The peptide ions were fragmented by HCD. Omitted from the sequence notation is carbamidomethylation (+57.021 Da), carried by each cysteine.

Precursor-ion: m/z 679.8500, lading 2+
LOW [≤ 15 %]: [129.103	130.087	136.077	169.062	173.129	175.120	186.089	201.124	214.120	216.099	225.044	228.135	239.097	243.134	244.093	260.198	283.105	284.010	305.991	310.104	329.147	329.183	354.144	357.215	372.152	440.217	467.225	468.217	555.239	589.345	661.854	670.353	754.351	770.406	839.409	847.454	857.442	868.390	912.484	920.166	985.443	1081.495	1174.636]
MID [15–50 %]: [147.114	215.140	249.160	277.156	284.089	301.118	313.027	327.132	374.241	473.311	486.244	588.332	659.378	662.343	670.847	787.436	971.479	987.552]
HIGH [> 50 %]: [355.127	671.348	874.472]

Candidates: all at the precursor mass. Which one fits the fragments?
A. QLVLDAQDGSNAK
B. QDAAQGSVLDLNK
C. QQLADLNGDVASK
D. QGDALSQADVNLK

QGDALSQADVNLK, labeled D. The number of matched b and y ions is 1 for A, 4 for B, 1 for C and 12 for D.

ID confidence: highly likely
Annotation:
| m/z | ion |
|---|---|
| 129.10 | y1-H2O |
| 130.09 | y1-NH3 |
| 147.11 | y1 |
| 169.06 | b2-NH3 |
| 173.13 | LS-CO internal |
| 186.09 | b2 |
| 201.12 | LS internal |
| 214.12 | VN internal |
| 216.10 | SQ internal |
| 228.14 | NL internal |
| 244.09 | GDA internal |
| 260.20 | y2 |
| 283.11 | b3-H2O |
| 284.09 | b3-NH3 |
| 301.12 | b3 |
| 329.15 | DVN internal |
| 329.18 | LSQ internal |
| 354.14 | b4-H2O |
| 355.13 | b4-NH3 |
| 357.22 | y3-NH3 |
| 372.15 | b4 |
| 374.24 | y3 |
| 467.23 | b5-H2O |
| 468.22 | b5-NH3 |
| 473.31 | y4 |
| 555.24 | b6-NH3 |
| 588.33 | y5 |
| 659.38 | y6 |
| 670.85 | precursor-H2O^2+ |
| 671.35 | precursor-NH3^2+ |
| 754.35 | b8-NH3 |
| 770.41 | y7-NH3 |
| 787.44 | y7 |
| 857.44 | y8-NH3 |
| 868.39 | b9-H2O |
| 874.47 | y8 |
| 987.55 | y9 |
| 1081.50 | b11-H2O |